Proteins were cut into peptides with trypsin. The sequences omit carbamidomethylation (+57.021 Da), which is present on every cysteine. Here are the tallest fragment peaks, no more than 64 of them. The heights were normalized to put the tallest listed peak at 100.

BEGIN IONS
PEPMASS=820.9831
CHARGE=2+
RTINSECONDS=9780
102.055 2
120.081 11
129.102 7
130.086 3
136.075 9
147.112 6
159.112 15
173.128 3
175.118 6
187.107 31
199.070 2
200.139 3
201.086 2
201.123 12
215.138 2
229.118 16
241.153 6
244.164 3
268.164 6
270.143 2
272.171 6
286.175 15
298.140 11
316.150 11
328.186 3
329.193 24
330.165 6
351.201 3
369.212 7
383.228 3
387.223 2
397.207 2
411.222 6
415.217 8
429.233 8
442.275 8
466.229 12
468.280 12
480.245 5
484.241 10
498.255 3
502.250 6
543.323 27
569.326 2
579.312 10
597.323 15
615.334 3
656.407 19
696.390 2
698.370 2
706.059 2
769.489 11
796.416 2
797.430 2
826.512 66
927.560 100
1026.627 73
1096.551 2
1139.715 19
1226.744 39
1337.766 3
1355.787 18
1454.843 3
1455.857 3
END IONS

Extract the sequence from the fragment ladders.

Precursor m/z 820.9831 at 2+ works out to 1639.952 Da neutral mass.

y series (read from the C-terminus; start 19.018, water plus a proton):
y1 175.118: +156.100 = R
y2 272.171: +97.053 = P
y3 329.193: +57.022 = G
y4 442.275: +113.082 = L/I
y5 543.323: +101.048 = T
y6 656.407: +113.084 = L/I
y7 769.489: +113.082 = L/I
y8 826.512: +57.023 = G
y10 1026.627: +200.115 = a gap that fits L/I + S, or T + V (order open)
y11 1139.715: +113.088 = L/I
y12 1226.744: +87.029 = S
MH+ - last y ion: 414.21 = unidentified residues

b series from the N-terminal end, starting value H+ (1.007):
b? 328.186: +327.179 = unidentified residues
b? 415.217: +87.031 = S
b? 502.250: +87.033 = S
b? 615.334: +113.084 = L/I

Combined: (327.179 Da)SSL(200.115 Da)GLLTLGPR. These steps give only the mass of each gap. L is written for L/I.

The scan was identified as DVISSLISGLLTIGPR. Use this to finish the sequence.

- DVI: calculated 327.179, observed 327.179
- IS: calculated 200.116, observed 200.115
The peptide's calculated mass is 1639.951 Da.

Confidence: 0.98
Ion assignments:
- 173.128: int. IS-CO
- 175.118: y1
- 187.107: a2
- 201.123: int. IS
- 215.138: int. LT
- 268.164: int. IGP
- 272.171: y2
- 328.186: b3
- 329.193: y3
- 369.212: int. TIGP
- 387.223: a4
- 397.207: b4-H2O
- 415.217: b4
- 442.275: y4
- 484.241: b5-H2O
- 502.250: b5
- 543.323: y5
- 597.323: b6-H2O
- 615.334: b6
- 656.407: y6
- 769.489: y7
- 797.430: b8-H2O
- 826.512: y8
- 1026.627: y10
- 1139.715: y11
- 1226.744: y12